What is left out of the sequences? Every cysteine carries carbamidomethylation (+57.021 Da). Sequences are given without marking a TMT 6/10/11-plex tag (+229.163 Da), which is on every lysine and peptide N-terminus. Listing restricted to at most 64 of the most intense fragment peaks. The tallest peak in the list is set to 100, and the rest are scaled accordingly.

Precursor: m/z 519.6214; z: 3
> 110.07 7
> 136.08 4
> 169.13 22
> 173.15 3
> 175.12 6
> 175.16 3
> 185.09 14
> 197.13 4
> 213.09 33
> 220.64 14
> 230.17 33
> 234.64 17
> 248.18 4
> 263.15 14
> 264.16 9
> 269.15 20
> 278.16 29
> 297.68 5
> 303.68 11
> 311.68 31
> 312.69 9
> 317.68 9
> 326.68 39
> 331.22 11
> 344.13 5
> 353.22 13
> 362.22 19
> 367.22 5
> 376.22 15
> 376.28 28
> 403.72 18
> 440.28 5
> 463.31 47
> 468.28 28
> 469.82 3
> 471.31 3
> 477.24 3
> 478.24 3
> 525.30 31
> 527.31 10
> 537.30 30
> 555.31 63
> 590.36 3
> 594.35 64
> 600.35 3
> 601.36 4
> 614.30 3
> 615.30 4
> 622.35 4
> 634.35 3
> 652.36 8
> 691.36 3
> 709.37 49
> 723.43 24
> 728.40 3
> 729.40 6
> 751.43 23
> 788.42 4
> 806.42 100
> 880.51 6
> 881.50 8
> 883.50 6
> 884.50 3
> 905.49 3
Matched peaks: 806.42 -> y5, 594.35 -> y3, 555.31 -> b3, 709.37 -> y4, 463.31 -> y2, 326.68 -> b4++, 213.09 -> int PD, 230.17 -> tag ion, 537.30 -> b3-H2O, 278.16 -> b3++, 468.28 -> b2, 376.28 -> y1, 723.43 -> a5, 751.43 -> b5, 169.13 -> int PV-CO, 269.15 -> b3-H2O++, 403.72 -> y5++, 234.64 -> b2++, 376.22 -> b5++, 185.09 -> int SP, 331.22 -> b1, 527.31 -> a3, 317.68 -> b4-H2O++, 652.36 -> b4, 110.07 -> imm(H), 440.28 -> a2, 344.13 -> int PDM, 367.22 -> b5-H2O++, 788.42 -> y5-H2O, 197.13 -> int PV, 634.35 -> b4-H2O, 691.36 -> y4-H2O, 905.49 -> y6
Suggested sequence: THSPVPDMSK
Conf.: 99%
Chemical formula: C62[13C]8H115N15[15N]2O20S
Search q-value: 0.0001
Source protein: Zinc finger CCHC domain-containing protein 8 (Zcchc8, Q9CYA6)
Residues: 658-667
Probable co-eluting peptide: AVAEQVLHSQSR/3 at m/z 518.62, with 175.12 -> y1, 471.31 -> b3, 477.24 -> y4, 600.35 -> b4, 614.30 -> y5

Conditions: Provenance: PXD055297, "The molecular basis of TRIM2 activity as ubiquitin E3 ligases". Species in the dataset: Homo sapiens and Mus musculus. Recorded for this sample: method: TMT isobaric labelling, high pH reversed-phase fractionation, nanoLC-MS/MS DDA; fraction: fraction 11. Protease for the digest: trypsin. Method used for fragmentation: HCD.